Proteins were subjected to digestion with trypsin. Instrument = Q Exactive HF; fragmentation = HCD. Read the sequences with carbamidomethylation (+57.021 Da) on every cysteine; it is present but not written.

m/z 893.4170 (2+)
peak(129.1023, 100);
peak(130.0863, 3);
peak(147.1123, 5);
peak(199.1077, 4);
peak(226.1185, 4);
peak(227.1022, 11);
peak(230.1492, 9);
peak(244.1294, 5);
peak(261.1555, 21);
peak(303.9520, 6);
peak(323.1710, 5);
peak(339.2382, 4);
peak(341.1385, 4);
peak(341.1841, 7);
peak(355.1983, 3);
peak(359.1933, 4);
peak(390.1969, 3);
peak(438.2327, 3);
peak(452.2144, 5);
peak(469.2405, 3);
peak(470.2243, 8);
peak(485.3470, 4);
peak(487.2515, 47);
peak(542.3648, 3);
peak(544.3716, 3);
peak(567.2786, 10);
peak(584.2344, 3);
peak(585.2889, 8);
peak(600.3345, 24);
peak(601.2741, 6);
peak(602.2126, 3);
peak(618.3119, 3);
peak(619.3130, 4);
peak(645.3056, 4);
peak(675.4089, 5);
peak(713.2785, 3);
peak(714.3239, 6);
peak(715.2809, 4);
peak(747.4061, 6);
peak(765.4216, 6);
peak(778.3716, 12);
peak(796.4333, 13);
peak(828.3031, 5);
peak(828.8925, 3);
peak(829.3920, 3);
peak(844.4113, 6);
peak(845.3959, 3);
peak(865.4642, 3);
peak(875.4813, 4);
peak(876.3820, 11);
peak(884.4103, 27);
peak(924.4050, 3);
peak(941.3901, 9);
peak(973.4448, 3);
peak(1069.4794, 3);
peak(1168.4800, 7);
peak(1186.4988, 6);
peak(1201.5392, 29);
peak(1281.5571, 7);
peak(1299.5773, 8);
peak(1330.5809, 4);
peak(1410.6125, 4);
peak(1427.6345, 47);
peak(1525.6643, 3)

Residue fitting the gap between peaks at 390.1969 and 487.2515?
The peaks are 97.0546 apart, matching proline (P) with residue mass 97.0528.

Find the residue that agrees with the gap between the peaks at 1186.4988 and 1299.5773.
Peak-to-peak difference 113.0785; matches leucine or isoleucine (L/I), residue mass 113.0841.

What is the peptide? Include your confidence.
ETKPEPMEEDLPENK (very strong, 99%)

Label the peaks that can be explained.
- 129.1023: y1-H2O
- 487.2515: y4
- 1427.6345: y12
- 1201.5392: y10
- 884.4103: parent-H2O++
- 600.3345: y5
- 261.1555: y2
- 778.3716: y13++
- 227.1022: PE internal
- 567.2786: b5-H2O
- 230.1492: TK internal
- 1299.5773: b11
- 470.2243: y4-NH3
- 585.2889: b5
- 1281.5571: b11-H2O
- 341.1841: b3-H2O
- 1168.4800: b10-H2O
- 1186.4988: b10
- 601.2741: y10++
- 844.4113: y7
- 714.3239: y12++
- 244.1294: y2-NH3
- 147.1123: y1
- 1410.6125: y12-NH3
- 199.1077: PE-CO internal
- 359.1933: b3
- 1330.5809: y11
- 829.3920: y14++ isotope
- 130.0863: y1-NH3
- 602.2126: PMEED internal
- 924.4050: b8-H2O
- 469.2405: y4-H2O
- 355.1983: KPE internal
- 713.2785: PEPMEE internal
- 973.4448: y8
- 828.8925: y14++
- 1525.6643: b13
- 438.2327: b4-H2O
- 390.1969: y3
- 584.2344: PEPME internal

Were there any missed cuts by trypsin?
There are none.